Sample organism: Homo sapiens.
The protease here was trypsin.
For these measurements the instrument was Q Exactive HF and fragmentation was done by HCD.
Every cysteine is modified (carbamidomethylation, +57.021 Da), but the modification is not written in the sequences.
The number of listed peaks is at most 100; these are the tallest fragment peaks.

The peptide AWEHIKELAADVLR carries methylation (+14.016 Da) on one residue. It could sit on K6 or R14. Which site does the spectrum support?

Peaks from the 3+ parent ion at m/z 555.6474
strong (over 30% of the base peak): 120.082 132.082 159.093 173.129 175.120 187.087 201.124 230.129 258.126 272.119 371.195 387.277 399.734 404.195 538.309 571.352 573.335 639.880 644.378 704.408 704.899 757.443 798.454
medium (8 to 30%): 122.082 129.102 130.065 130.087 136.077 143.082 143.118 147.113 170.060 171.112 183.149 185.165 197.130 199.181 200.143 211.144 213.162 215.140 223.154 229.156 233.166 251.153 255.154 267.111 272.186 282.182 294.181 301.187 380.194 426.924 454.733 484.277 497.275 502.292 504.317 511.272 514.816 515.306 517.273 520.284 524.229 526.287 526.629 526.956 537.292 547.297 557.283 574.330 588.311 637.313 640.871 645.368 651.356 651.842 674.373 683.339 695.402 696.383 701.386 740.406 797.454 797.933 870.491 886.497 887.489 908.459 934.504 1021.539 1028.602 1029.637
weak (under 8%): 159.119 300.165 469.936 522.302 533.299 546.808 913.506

The site of modification is K6; the peptide is AWEHIK[Methyl]ELAADVLR. Putting the modification on K6 matches y1 at 175.120, y5 at 573.335 and y6 at 644.378; putting it on R14 does not.

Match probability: 0.90
Fragment ions:
159.093 → immonium W
175.120 → y1
230.129 → a2
258.126 → b2
371.195 → int. LAAD
380.194 → int. EHI
387.277 → y3
426.924 → y11+++
454.733 → b7++
469.936 → y12+++
502.292 → y4
511.272 → b8++
514.816 → y9++
522.302 → int. EHIK[Methyl]
524.229 → b4
571.352 → y10++
573.335 → y5
637.313 → b5
639.880 → y11++
644.378 → y6
695.402 → y12-H2O++
704.408 → y12++
757.443 → y7
797.454 → y13++
886.497 → y8
908.459 → b7
1021.539 → b8
1028.602 → y9